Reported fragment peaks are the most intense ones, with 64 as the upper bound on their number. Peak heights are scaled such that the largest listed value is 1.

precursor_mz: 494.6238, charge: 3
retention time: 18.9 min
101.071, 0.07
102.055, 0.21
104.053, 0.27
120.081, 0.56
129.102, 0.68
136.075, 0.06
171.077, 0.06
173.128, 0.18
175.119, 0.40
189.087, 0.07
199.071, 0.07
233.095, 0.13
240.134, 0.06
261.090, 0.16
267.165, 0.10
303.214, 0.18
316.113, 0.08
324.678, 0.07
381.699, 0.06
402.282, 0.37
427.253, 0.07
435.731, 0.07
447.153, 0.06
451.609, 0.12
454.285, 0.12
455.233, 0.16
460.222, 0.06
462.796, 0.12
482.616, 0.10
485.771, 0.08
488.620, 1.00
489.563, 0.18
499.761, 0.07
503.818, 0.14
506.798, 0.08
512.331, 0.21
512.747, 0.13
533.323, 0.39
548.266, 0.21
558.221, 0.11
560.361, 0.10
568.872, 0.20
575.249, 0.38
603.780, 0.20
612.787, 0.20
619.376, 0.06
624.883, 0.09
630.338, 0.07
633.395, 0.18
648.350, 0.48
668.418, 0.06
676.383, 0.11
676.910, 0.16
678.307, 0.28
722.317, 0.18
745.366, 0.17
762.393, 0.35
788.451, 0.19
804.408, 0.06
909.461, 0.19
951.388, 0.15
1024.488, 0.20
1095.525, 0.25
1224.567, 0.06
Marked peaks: 101.071 imm. Q | 102.055 a1 | 175.119 y1 | 189.087 a2 | 199.071 b2-H2O | 451.609 y11(3+) | 454.285 y7-NH3(2+) | 462.796 y7(2+) | 488.620 p-H2O(3+) | 503.818 y8-NH3(2+) | 512.331 y8(2+) | 560.361 y9-NH3(2+) | 568.872 y9(2+) | 624.883 y10-NH3(2+) | 633.395 y10(2+) | 676.910 y11(2+)
Peptide: ESELVLRVPQRR, 99%
Modified residues: none | Cleavages seen: 6 of 11 | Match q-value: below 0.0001 | Source protein: Efflux transporter, RND family, MFP subunit (Amuc_1939, B2UNN6) | Location: 154-165 | Protein's organism: Akkermansia muciniphila | Order not shown by the fragments: L6-R11
Apparently also in the isolation window: KMEADFNDMVKR (3+, m/z 495.24): 303.214 y2 | 402.282 y3 | 460.222 b4 | 533.323 y4 | 575.249 b5 | 648.350 y5 | 722.317 b6 | 762.393 y6 | 909.461 y7 | 951.388 b8 | 1024.488 y8 | 1095.525 y9 | 1224.567 y10

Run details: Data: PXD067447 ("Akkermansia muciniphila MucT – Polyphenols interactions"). The material is from Akkermansia muciniphila ATCC BAA-835. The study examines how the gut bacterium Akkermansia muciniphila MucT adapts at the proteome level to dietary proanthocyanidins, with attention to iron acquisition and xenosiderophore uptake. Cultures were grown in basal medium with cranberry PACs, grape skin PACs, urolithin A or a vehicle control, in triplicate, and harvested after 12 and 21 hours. Experimental condition: strain: MucT (ATCC BAA-835); material: cells; medium: basal medium; treatment: vehicle control; time: 21 h. Peptides were produced with trypsin as the protease. Instrument used: Orbitrap Exploris 480. Fragmentation used: HCD.